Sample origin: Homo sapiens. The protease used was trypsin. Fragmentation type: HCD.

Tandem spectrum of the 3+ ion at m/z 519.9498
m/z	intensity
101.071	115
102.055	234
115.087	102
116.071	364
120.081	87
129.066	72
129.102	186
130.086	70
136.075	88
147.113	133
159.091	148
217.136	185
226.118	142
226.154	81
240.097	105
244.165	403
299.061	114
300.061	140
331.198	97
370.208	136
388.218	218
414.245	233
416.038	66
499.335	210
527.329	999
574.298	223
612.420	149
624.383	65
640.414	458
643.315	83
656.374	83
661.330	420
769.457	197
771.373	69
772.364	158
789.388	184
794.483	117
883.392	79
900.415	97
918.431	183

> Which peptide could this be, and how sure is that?
1. GRTVIIEQSWGSPK (99%)

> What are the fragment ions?
  101.071 imm(Q)
  102.055 imm(E)
  129.102 y1-H2O
  130.086 y1-NH3
  147.113 y1
  159.091 imm(W)
  226.154 y2-H2O
  244.165 y2
  331.198 y3
  370.208 y4-H2O
  388.218 y4
  414.245 b4
  499.335 a5
  527.329 b5
  574.298 y5
  612.420 a6
  640.414 b6
  643.315 y6-H2O
  661.330 y6
  769.457 b7
  771.373 y7-H2O
  772.364 y7-NH3
  789.388 y7
  900.415 y8-H2O
  918.431 y8

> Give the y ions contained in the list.
y1, y2, y3, y4, y5, y6, y7 and y8.